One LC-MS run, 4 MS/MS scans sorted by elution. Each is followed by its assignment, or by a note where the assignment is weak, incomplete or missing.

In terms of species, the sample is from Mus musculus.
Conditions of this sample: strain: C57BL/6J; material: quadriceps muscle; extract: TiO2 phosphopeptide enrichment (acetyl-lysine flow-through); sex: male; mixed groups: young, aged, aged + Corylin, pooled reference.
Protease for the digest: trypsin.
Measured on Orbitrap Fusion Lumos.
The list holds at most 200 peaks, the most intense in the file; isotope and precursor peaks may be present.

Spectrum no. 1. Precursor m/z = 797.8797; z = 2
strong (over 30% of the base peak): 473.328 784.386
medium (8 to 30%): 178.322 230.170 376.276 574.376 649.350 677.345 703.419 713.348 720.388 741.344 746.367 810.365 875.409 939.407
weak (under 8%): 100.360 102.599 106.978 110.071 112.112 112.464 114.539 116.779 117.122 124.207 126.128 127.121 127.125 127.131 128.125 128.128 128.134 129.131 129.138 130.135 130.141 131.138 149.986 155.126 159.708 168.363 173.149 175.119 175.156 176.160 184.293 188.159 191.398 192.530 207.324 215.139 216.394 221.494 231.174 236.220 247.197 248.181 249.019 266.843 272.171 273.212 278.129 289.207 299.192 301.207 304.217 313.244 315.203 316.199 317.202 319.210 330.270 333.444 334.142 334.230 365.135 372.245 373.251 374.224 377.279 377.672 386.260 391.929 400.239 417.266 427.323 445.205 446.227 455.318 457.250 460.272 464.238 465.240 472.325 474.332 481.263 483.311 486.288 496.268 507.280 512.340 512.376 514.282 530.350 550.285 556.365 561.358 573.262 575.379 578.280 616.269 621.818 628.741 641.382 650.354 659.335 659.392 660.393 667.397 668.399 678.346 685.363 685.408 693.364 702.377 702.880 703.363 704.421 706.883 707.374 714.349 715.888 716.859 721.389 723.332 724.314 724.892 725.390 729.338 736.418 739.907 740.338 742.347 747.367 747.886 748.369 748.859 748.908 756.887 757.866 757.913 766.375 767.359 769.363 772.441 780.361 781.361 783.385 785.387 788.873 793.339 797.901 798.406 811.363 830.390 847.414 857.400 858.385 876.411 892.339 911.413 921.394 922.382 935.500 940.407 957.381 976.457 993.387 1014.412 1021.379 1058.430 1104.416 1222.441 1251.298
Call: [TMT6plex]-SM[Oxidation]NYC[Methylthio]ETPK[TMT6plex] via the M+2 peak (high)
Formula: C61[13C]8H111N13[15N]2O21S3
Calculated monoisotopic mass: 1591.7450 Da
Bond coverage: 8 of 8
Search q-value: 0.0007
Taxon: Mus musculus
Ion assignments: 126.128 (tag reporter); 127.121 (tag reporter); 127.125 (tag reporter); 127.131 (tag reporter); 128.125 (tag reporter); 128.128 (tag reporter); 128.134 (tag reporter); 129.131 (tag reporter); 129.138 (tag reporter); 130.135 (tag reporter); 130.141 (tag reporter); 131.138 (tag reporter); 230.170 (whole tag); 231.174 (whole tag iso1); 289.207 (a1); 317.202 (b1); 376.276 (y1); 377.279 (y1 iso1); 400.239 (b2-CH4SO); 446.227 (b2-H2O); 455.318 (y2-H2O); 464.238 (b2); 465.240 (b2 iso1); 473.328 (y2); 474.332 (y2 iso1); 514.282 (b3-CH4SO); 550.285 (a3); 556.365 (y3-H2O); 574.376 (y3); 575.379 (y3 iso1); 578.280 (b3); 677.345 (b4-CH4SO); 678.346 (b4-CH4SO iso1); 685.408 (y4-H2O); 703.419 (y4); 704.421 (y4 iso1); 713.348 (a4); 714.349 (a4 iso1); 723.332 (b4-H2O); 724.314 (b4-NH3); 741.344 (b4); 742.347 (b4 iso1)

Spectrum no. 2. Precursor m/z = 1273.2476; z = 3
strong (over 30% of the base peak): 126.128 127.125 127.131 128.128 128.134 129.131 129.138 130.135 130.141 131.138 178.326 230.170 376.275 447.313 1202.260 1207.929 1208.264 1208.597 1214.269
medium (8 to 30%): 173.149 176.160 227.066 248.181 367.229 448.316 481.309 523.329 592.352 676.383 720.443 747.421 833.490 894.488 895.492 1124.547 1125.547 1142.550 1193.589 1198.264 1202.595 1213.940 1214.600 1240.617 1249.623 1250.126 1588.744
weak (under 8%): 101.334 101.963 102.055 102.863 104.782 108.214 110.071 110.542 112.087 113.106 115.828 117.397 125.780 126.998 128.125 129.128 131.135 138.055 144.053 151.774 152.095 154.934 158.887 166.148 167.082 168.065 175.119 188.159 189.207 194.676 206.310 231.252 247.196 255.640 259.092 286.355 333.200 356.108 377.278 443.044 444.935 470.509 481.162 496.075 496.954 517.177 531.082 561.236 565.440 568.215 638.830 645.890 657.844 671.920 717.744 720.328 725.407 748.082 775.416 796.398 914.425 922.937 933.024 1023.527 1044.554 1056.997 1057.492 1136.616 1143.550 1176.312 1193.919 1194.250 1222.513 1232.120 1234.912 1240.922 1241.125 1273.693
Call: [TMT6plex]-HRS[Phospho]NSFSDEREFSAPST[Phospho]PTGTLEFAGGDAK[TMT6plex] via the M+1 peak (very low); [TMT6plex]-HRS[Phospho]NSFSDEREFS[Phospho]APSTPTGTLEFAGGDAK[TMT6plex] via the M+1 peak (very low); [TMT6plex]-HRS[Phospho]NSFSDEREFSAPS[Phospho]TPTGTLEFAGGDAK[TMT6plex] via the M+1 peak (very low); [TMT6plex]-HRSNS[Phospho]FSDEREFSAPST[Phospho]PTGTLEFAGGDAK[TMT6plex] via the M+1 peak (very low)
The doubt is over which residue is modified.
Ion assignments for the first candidate: 102.055 (immonium E); 110.071 (immonium H); 112.087 (immonium R-NH3); 126.128 (tag reporter); 127.125 (tag reporter); 127.131 (tag reporter); 128.125 (tag reporter); 128.128 (tag reporter); 128.134 (tag reporter); 129.128 (tag reporter); 129.131 (tag reporter); 129.138 (tag reporter); 130.135 (tag reporter); 130.141 (tag reporter); 131.135 (tag reporter); 131.138 (tag reporter); 230.170 (whole tag); 367.229 (b1); 376.275 (y1); 377.278 (y1 iso1); 447.313 (y2); 448.316 (y2 iso1); 523.329 (b2); 592.352 (b3-H3PO4); 676.383 (y5); 747.421 (y6); 894.488 (y7); 895.492 (y7 iso1); 1023.527 (y8); 1136.616 (y9); 1142.550 (b8-H3PO4); 1143.550 (b8-H3PO4 iso1); 1222.513 (b8-H2O)

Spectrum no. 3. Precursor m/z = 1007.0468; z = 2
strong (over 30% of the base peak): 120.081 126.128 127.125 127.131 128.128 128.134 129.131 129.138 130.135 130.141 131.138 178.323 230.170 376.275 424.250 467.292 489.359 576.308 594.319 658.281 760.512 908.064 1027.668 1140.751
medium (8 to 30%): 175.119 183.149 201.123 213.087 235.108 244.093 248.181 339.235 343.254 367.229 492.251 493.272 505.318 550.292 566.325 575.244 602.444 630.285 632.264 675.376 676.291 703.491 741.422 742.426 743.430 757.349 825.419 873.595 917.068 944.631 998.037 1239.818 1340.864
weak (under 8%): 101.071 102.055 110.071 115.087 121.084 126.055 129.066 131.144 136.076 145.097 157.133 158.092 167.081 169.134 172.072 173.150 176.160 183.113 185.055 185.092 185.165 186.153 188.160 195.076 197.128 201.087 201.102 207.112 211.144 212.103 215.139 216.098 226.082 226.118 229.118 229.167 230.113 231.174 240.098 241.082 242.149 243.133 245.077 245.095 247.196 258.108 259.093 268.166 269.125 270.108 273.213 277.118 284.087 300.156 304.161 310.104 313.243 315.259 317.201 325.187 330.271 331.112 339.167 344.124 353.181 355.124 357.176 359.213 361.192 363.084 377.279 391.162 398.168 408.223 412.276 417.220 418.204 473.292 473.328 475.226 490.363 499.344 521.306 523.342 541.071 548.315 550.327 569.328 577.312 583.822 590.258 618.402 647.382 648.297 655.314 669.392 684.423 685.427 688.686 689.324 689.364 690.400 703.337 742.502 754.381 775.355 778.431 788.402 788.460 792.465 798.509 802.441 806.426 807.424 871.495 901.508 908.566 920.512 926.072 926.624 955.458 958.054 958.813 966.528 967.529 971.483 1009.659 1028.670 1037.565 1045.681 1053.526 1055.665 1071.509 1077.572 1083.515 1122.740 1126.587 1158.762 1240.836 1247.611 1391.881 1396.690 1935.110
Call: [TMT6plex]-HGC[Methylthio]TVLT[Phospho]ALGTILK[TMT6plex] via the M+2 peak (fairly high)
Formula: C80[13C]8H154N19[15N]2O25PS2
Calculated monoisotopic mass: 2010.0813 Da
Bond coverage: 9 of 13
Taxon: Mus musculus
Ion assignments: 110.071 (immonium H); 126.128 (tag reporter); 127.125 (tag reporter); 127.131 (tag reporter); 128.128 (tag reporter); 128.134 (tag reporter); 129.131 (tag reporter); 129.138 (tag reporter); 130.135 (tag reporter); 130.141 (tag reporter); 131.138 (tag reporter); 131.144 (tag reporter); 230.170 (whole tag); 231.174 (whole tag iso1); 242.149 (int ALG); 339.235 (a1); 367.229 (b1); 376.275 (y1); 377.279 (y1 iso1); 424.250 (b2); 489.359 (y2); 490.363 (y2 iso1); 602.444 (y3); 703.491 (y4); 742.502 (y5-H2O); 760.512 (y5); 873.595 (y6); 926.624 (y7-H2O); 944.631 (y7); 1027.668 (y8-H3PO4); 1028.670 (y8-H3PO4 iso1); 1140.751 (y9-H3PO4); 1239.818 (y10-H3PO4); 1340.864 (y11-H3PO4)

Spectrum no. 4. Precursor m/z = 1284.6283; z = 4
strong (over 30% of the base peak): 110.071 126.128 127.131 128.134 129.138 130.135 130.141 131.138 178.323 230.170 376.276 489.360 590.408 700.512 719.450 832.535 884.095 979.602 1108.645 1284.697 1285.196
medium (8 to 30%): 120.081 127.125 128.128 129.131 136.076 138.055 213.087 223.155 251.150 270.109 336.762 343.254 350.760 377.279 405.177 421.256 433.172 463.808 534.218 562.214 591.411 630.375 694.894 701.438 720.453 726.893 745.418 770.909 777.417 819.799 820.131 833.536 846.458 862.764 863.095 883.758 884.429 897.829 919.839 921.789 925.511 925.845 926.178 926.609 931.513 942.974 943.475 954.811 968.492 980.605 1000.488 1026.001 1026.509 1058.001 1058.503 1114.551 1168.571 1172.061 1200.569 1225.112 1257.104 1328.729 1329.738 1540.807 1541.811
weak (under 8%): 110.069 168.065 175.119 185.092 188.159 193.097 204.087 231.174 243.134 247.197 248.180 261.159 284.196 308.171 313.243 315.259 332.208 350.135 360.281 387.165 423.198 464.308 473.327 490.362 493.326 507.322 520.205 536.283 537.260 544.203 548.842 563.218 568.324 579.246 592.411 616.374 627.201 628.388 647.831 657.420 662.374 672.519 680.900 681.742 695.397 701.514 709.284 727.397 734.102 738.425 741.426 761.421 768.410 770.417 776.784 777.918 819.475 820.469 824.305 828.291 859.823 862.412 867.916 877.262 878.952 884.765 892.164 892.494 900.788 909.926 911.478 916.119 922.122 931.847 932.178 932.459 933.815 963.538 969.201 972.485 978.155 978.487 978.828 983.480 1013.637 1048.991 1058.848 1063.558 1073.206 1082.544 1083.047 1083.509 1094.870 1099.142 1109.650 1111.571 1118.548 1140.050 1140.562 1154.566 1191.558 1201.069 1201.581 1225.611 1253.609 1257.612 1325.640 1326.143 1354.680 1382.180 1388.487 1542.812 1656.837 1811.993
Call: [TMT6plex]-LK[TMT6plex]PESM[Oxidation]YETW[Oxidation]EDDLDGIHIVAFAEEADPDGYEFLETLK[TMT6plex] (medium)
Ion assignments: 110.071 (immonium H); 120.081 (immonium F); 126.128 (tag reporter); 127.125 (tag reporter); 127.131 (tag reporter); 128.128 (tag reporter); 128.134 (tag reporter); 129.131 (tag reporter); 129.138 (tag reporter); 130.135 (tag reporter); 130.141 (tag reporter); 131.138 (tag reporter); 136.076 (immonium Y); 185.092 (int DP-CO); 213.087 (int DP); 223.155 (int IH-CO); 230.170 (whole tag); 231.174 (whole tag iso1); 243.134 (int LE); 251.150 (int IH); 261.159 (int FL); 270.109 (int PDG); 284.196 (int IVA); 308.171 (int GIH); 315.259 (a1); 343.254 (b1); 350.135 (int GYE); 350.760 (b2²⁺); 376.276 (y1); 377.279 (y1 iso1); 421.256 (int GIHI); 423.198 (int DGIH); 433.172 (int ETW[Oxidation]); 463.808 (b4²⁺); 464.308 (b4²⁺ iso1); 489.360 (y2); 490.362 (y2 iso1); 507.322 (b5²⁺); 562.214 (int ETW[Oxidation]E); 563.218 (int ETW[Oxidation]E iso1); 590.408 (y3); 591.411 (y3 iso1); 592.411 (y3 iso2); 662.374 (b7²⁺); 672.519 (a2); 700.512 (b2); 701.438 (y4-H2O); 701.514 (b2 iso1); 709.284 (int PDGYEF); 719.450 (y4); 720.453 (y4 iso1); 726.893 (b8²⁺); 727.397 (b8²⁺ iso1); 768.410 (b9-H2O²⁺); 770.909 (y11²⁺); 777.417 (b9²⁺); 777.918 (b9²⁺ iso1); 832.535 (y5); 833.536 (y5 iso1); 884.095 (b18³⁺); 884.429 (b18³⁺ iso1); 884.765 (b18³⁺ iso2); 921.789 (b19³⁺); 922.122 (b19³⁺ iso1); 926.609 (b4); 942.974 (b11²⁺); 943.475 (b11²⁺ iso1); 954.811 (b20³⁺); 979.602 (y6); 980.605 (y6 iso1); 1000.488 (b12²⁺); 1013.637 (b5); 1048.991 (b13-H2O²⁺); 1058.001 (b13²⁺); 1058.503 (b13²⁺ iso1); 1108.645 (y7); 1109.650 (y7 iso1); 1114.551 (b14²⁺); 1172.061 (b15²⁺); 1191.558 (b16-H2O²⁺); 1200.569 (b16²⁺); 1201.069 (b16²⁺ iso1); 1201.581 (b16²⁺ iso2); 1257.104 (b17²⁺); 1257.612 (b17²⁺ iso1); 1325.640 (b18²⁺); 1326.143 (b18²⁺ iso1); 1328.729 (y9); 1329.738 (y9 iso1); 1382.180 (b19²⁺); 1540.807 (y11); 1541.811 (y11 iso1); 1542.812 (y11 iso2)